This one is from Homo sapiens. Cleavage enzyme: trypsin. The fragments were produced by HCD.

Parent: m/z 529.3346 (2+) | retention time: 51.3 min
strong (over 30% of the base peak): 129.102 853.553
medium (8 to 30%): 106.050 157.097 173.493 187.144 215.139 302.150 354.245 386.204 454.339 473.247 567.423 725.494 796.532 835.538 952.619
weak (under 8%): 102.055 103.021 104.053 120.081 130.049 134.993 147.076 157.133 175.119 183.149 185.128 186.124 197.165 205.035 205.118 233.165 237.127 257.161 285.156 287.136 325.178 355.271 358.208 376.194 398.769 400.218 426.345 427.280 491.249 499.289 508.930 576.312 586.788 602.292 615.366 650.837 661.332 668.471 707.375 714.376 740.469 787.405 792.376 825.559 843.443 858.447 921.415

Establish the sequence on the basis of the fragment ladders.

The neutral mass is 1056.655 Da for the 2+ precursor at m/z 529.3346.

y ions read from the C-terminal end; the starting point is water plus a proton (19.018):
y1 106.050: +87.032 = S
y2 205.118: +99.068 = V
y(n) 491.249: +286.131 = an open gap
MH+ exceeds the last y ion by 566.41, corresponding to an open gap

For the b series, read from the N-terminus and start from a proton (1.007):
b(n) 355.271: +354.264 = an open gap
b(n) 454.339: +99.068 = V
b(n) 567.423: +113.084 = L/I
b(n) 668.471: +101.048 = T
b(n) 725.494: +57.023 = G
b(n) 796.532: +71.038 = A
b(n) 853.553: +57.021 = G
b(n) 952.619: +99.066 = V
End of the b ladder to MH+ - H2O: 87.03 = S

What the steps support is <354.264>VLTGAGVS; they leave the rest open. Leu and Ile weigh the same, so both are written L.

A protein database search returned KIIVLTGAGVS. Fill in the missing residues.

- KII: calculated 354.263, observed 354.264
The peptide's calculated mass is 1056.654 Da.

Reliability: 99%
Fragment assignments:
mz,ion
106.050,y1
205.118,y2
491.249,y6
355.271,b3
454.339,b4
567.423,b5
668.471,b6
725.494,b7
796.532,b8
398.769,b8++
853.553,b9
427.280,b9++
952.619,b10
354.245,b7-H2O++
835.538,b9-H2O
426.345,a4
825.559,a9
285.156,internal GAGV
287.136,internal TGAG